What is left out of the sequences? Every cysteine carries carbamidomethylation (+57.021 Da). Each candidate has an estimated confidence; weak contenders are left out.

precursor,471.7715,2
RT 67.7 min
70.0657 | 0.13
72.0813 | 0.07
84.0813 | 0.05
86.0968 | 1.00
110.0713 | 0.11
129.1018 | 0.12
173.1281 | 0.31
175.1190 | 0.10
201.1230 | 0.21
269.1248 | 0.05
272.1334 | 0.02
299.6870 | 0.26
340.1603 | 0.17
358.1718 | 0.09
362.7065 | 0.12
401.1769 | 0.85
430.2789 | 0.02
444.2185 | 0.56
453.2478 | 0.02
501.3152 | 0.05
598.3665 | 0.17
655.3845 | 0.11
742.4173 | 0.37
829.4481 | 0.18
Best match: LSSGPAAALR - 0.99
Precursor mass error: -1.0 ppm
Bonds covered: 7 of 9
Residues whose order the peaks leave open: A7-L9
Peak identities: immonium P 70.0657 | immonium L/I 86.0968 | a2 173.1281 | y1 175.1190 | b2 201.1230 | y6(2+) 299.6870 | y8-H2O(2+) 362.7065 | y4 430.2789 | y5 501.3152 | y6 598.3665 | y7 655.3845 | y8 742.4173 | y9 829.4481

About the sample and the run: The sample comes from Pseudomonas putida KT2440. The sample: strain: PaW85 (KT2440 isogenic); material: whole cells; genotype: truA deletion; medium: M9 glucose + casamino acids; time: mid-log phase. Protease: trypsin. Instrument: LTQ Orbitrap XL.